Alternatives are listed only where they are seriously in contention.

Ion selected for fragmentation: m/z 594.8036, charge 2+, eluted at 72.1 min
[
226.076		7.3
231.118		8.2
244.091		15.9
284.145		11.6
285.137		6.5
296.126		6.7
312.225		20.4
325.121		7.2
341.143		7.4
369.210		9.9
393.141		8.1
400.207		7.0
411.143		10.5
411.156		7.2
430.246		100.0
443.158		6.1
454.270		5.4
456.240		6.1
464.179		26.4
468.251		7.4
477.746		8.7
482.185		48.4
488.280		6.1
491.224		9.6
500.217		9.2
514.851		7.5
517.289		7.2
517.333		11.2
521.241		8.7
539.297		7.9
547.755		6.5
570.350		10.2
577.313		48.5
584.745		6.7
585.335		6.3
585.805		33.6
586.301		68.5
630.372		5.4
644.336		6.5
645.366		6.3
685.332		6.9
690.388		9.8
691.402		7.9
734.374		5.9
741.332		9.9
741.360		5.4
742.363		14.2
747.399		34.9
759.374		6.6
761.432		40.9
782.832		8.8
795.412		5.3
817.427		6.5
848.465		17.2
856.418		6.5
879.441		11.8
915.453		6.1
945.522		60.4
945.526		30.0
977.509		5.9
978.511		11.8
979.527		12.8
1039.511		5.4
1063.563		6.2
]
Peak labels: 430.25 (y3+), 577.31 (y4+), 690.39 (y5+), 761.43 (y6+), 848.47 (y7+), 945.52 (y8+), 244.09 (b2+), 341.14 (b3+), 759.37 (b7+), 856.42 (b8+), 411.16 (b4-NH3+), 482.19 (b5-NH3+), 741.36 (b7-H2O+), 585.81 (precursor-H2O++), 586.30 (precursor-NH3++), 369.21 (int. PSAL)
Suggested sequence: QDPSALFPWK
Confidence in the match: almost certain, 99%
Mods: none; Elemental formula: C57H81N13O15; Calculated monoisotopic mass: 1187.5975 Da; Matched intensity: 51%; Order not shown by the fragments: Q1-D2, W9-K10

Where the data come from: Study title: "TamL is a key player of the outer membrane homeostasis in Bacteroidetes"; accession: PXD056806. The biological source of the sample is Flavobacterium johnsoniae. Sample details: medium: CYE medium. Protease used: trypsin. MS instrument: timsTOF Pro.